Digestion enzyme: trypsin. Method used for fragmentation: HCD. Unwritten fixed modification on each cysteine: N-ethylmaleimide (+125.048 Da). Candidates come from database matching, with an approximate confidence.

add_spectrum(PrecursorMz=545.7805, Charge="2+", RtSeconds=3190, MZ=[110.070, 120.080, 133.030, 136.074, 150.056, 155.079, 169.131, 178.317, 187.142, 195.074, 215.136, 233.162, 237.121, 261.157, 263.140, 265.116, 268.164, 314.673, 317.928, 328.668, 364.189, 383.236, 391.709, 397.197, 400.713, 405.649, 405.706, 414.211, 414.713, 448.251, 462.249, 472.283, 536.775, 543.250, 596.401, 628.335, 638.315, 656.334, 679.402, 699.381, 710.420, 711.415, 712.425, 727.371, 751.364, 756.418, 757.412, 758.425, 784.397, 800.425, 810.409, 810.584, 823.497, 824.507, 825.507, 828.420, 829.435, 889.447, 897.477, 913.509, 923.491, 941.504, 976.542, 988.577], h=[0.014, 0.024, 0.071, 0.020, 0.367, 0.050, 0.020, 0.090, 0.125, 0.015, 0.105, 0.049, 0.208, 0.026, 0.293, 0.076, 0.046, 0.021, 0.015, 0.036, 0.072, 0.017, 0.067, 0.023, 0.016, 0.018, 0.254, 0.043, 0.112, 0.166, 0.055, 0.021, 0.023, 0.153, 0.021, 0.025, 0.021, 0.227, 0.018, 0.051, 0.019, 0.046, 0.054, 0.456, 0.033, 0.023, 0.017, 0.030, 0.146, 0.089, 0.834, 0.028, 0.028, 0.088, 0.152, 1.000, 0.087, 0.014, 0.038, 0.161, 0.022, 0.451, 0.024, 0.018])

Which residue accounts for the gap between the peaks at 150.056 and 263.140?
Observed 113.084, residue mass 113.084, matched to leucine or isoleucine (L/I).

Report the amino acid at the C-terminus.
M (methionine).

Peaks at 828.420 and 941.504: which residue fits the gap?
The spacing of 113.084 matches leucine or isoleucine (L/I), whose residue mass is 113.084.

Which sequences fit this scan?
RQEELATLM
Reliability: 0.99

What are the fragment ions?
{"150.056": "y1+ +M", "263.140": "y2+ +L", "364.189": "y3+ +T", "414.211": "b3+ +RQE", "543.250": "b4+ +E", "656.334": "b5+ +L", "328.668": "b5++", "727.371": "b6+ +A", "828.420": "b7+ +T", "414.713": "b7++", "941.504": "b8+ +L", "810.409": "b7-H2O+", "405.706": "b7-H2O++", "923.491": "b8-H2O+", "462.249": "b8-H2O++", "628.335": "a5+", "699.381": "a6+", "800.425": "a7+", "913.509": "a8+", "536.775": "precursor-H2O++", "187.142": "TL-CO internal", "215.136": "TL internal"}